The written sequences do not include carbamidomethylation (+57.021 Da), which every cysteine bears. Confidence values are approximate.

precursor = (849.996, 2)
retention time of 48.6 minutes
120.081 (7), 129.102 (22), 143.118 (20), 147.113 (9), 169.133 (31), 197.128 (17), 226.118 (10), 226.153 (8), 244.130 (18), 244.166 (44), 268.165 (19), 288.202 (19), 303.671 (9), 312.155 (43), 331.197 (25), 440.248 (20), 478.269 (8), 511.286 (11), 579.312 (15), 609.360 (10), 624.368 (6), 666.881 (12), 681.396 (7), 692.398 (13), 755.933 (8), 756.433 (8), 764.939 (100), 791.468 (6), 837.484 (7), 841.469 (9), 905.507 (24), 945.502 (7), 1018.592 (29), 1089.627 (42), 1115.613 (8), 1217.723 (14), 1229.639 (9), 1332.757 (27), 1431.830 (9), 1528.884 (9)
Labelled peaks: 147.11 y1 | 244.17 y2 | 331.20 y3 | 478.27 y4 | 579.31 y5 | 692.40 y6 | 791.47 y7 | 905.51 y8 | 1018.59 y9 | 1089.63 y10 | 1217.72 y11 | 609.36 y11^2+ | 1332.76 y12 | 666.88 y12^2+ | 1431.83 y13 | 1528.88 y14 | 764.94 y14^2+ | 268.17 b3 | 681.40 b7 | 129.10 y1-H2O | 226.15 y2-H2O | 755.93 y14-H2O^2+ | 756.43 y14-NH3^2+ | 143.12 a2 | 841.47 precursor-NH3^2+ | 169.13 PV-CO internal | 197.13 PV internal | 244.13 DK internal | 312.16 PVD internal | 440.25 PVDK internal | 511.29 PVDKA internal | 624.37 PVDKAL internal | 120.08 immonium F
Putative IDs: {"GLPVDKALNVLTFSPK": "99%"}
Mods: none
Intensity explained: 91%
Cleavages seen: 14 of 15
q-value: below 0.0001
Residues the ladder does not order: G1-L2

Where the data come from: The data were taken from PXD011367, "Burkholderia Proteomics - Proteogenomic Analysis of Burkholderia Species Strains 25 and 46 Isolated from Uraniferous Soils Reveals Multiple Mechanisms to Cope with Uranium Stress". The origin of the sample is Burkholderia sp. H5.7(2011). Experimental condition: strain: SRS-46; genome: SAMN08567954; material: cells; treatment: untreated (no uranium); dose: 0 µM uranium; time: 1 day; medium: 4 M medium with 0.04% yeast extract. Peptides were produced with trypsin as the protease. Note that the instrument was Q Exactive.